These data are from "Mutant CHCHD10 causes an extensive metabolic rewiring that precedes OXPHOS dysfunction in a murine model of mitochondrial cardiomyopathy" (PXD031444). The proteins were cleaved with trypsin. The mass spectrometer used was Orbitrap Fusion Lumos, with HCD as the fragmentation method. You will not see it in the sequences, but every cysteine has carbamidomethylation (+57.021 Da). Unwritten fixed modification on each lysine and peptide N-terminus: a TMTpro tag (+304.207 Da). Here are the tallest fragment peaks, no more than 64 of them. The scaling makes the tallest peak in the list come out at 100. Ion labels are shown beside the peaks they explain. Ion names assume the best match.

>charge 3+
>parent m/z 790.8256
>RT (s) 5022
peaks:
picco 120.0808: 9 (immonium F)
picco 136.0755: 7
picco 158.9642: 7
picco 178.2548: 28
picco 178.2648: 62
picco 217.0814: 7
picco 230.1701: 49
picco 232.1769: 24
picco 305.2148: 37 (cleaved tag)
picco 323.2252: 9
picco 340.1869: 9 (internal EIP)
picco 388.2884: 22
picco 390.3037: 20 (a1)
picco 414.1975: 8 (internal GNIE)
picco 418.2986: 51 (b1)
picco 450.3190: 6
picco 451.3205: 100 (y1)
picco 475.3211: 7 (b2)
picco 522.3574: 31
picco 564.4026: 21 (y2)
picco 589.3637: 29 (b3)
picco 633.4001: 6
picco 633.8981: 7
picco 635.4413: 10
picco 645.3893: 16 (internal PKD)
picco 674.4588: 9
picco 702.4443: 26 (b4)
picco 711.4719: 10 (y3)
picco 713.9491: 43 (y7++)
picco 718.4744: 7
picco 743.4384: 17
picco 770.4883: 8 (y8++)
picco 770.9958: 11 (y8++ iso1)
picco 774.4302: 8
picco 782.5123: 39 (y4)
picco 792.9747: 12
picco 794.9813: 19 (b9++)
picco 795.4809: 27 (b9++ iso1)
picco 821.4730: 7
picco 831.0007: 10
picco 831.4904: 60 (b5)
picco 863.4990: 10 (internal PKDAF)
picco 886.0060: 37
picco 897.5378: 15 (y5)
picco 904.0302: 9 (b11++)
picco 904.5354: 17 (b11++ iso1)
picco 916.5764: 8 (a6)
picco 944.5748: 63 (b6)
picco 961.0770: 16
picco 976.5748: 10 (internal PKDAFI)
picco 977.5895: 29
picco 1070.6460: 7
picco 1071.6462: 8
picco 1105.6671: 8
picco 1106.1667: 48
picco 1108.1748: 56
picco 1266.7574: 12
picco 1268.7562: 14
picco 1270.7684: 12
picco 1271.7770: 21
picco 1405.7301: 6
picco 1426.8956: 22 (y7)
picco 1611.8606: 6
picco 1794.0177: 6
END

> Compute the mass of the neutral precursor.
M = (m/z − 1.00728) × 3 = 2369.455 Da.

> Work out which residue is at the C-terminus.
That is lysine (K).

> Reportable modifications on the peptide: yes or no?
No.

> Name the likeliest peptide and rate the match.
IGNIEIPKDAFIK - 99%

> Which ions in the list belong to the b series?
b1, b2, b3, b4, b5, b6, b9 and b11.

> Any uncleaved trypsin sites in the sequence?
1, on the C-terminal side of K8.

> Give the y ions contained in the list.
y1, y2, y3, y4, y5, y7 and y8.

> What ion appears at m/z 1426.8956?
The signal at m/z 1426.8956 is annotated y7: the last 7 residues (PKDAFIK), charge 1+.